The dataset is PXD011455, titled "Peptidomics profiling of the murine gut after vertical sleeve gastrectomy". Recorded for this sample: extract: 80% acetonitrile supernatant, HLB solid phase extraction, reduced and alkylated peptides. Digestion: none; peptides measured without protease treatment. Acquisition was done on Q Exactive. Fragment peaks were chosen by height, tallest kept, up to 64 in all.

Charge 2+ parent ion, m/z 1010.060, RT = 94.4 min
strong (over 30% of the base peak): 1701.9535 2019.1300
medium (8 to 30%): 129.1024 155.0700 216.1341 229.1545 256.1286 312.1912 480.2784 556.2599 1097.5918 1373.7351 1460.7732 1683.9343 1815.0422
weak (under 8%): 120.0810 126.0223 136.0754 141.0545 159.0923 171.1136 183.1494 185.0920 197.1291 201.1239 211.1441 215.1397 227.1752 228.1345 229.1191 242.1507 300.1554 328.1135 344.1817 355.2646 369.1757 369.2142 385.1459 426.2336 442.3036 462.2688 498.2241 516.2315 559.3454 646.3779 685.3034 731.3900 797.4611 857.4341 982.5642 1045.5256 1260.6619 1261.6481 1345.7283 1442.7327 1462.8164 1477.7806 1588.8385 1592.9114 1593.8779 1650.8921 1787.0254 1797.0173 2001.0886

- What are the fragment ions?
  559.35: y5+ | 646.38: y6+ +S | 171.11: b2+ +GL | 982.56: b9+ | 1097.59: b10+ +D | 1260.66: b11+ +Y | 1373.74: b12+ +I | 1460.77: b13+ +S | 1701.95: b15+ +KL | 1815.04: b16+ +L | 300.16: y3-H2O+ | 1683.93: b15-H2O+ | 1797.02: b16-H2O+ | 442.30: ISKL internal | 136.08: Imm-Y

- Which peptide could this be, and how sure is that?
  GLDNIRSILDYISKLLGE
Confidence: 99%

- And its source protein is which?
  Secretoglobin family 2B member 20 (Scgb2b20, Q9JI02), residues 95 to 112 (shared; other genes: 1).

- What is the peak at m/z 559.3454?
  Peak m/z 559.3454 -> y5+: the last 5 residues (KLLGE), charge 1+.

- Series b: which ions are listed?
  b2, b9, b10, b11, b12, b13, b15 and b16.